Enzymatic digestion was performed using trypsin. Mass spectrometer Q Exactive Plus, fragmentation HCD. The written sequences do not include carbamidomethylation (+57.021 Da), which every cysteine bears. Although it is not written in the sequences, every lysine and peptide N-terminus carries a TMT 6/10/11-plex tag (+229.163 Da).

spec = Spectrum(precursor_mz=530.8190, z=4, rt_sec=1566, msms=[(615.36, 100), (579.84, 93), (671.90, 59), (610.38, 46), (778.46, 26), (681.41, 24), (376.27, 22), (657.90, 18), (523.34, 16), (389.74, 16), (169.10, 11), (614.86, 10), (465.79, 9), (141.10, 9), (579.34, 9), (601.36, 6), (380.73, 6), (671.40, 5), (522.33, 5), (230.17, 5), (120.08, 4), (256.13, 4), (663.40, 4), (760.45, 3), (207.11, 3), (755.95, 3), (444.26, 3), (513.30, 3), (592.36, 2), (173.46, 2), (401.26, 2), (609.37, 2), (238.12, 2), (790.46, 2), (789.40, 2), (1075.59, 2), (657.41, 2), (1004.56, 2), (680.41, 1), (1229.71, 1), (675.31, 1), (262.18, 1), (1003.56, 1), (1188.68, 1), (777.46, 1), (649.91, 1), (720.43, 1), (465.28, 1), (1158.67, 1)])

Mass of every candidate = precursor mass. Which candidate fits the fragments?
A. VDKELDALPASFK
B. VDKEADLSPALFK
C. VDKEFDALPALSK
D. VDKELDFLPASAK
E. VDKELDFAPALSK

A

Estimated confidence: 99%
Assignments: 615.36 b7++ | 579.84 b6++ | 671.90 b8++ | 610.38 y3 | 778.46 y5 | 681.41 y4 | 376.27 y1 | 523.34 y2 | 389.74 y5++ | 169.10 PA internal | 465.79 b4++ | 141.10 PA-CO internal | 380.73 y5-H2O++ | 522.33 b5++ | 230.17 tag ion | 120.08 imm. F | 256.13 PAS internal | 663.40 y4-H2O | 760.45 y5-H2O | 755.95 b10++ | 444.26 b2 | 592.36 y3-H2O | 401.26 b3++ | 238.12 PAS-H2O internal | 790.46 b11-H2O++ | 1229.71 b7 | 262.18 y2++ | 720.43 b9++ | 1158.67 b6